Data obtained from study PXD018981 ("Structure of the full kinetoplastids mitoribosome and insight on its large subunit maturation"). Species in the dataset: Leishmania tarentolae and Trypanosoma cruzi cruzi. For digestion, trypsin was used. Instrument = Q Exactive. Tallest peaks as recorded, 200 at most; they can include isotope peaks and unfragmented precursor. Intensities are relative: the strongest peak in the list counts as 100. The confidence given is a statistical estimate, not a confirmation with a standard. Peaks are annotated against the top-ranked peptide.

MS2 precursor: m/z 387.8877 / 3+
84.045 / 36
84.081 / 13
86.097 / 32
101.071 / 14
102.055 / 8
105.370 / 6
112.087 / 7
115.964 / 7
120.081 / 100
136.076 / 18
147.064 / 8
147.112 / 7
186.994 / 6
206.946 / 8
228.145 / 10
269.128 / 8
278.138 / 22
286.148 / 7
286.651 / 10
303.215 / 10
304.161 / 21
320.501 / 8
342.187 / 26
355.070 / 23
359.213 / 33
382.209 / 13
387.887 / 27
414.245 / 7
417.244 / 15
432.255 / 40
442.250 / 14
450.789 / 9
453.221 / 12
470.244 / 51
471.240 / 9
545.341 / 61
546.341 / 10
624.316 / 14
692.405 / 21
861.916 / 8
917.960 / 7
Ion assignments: 147.112 (y1 +K); 303.215 (y2 +R); 432.255 (y3 +E); 545.341 (y4 +L); 692.405 (y5 +F); 228.145 (b2 +RA); 342.187 (b3 +N); 470.244 (b4 +Q); 414.245 (y3-H2O); 453.221 (b4-NH3); 442.250 (a4); 382.209 (prec-NH3³⁺); 387.887 (prec³⁺); 286.148 (int ER); 84.045 (immonium E-H2O); 84.081 (immonium K-NH3); 86.097 (immonium L/I); 101.071 (immonium Q); 102.055 (immonium E); 112.087 (immonium R-NH3); 120.081 (immonium F); 546.341 (y4 13C)
ID: RANQFLERK (prob. 0.99)
Mods: none
Precursor error: -0.1 ppm
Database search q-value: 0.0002
Precursor neutral mass: 1160.641 Da
Residues the ladder does not order: R1-A2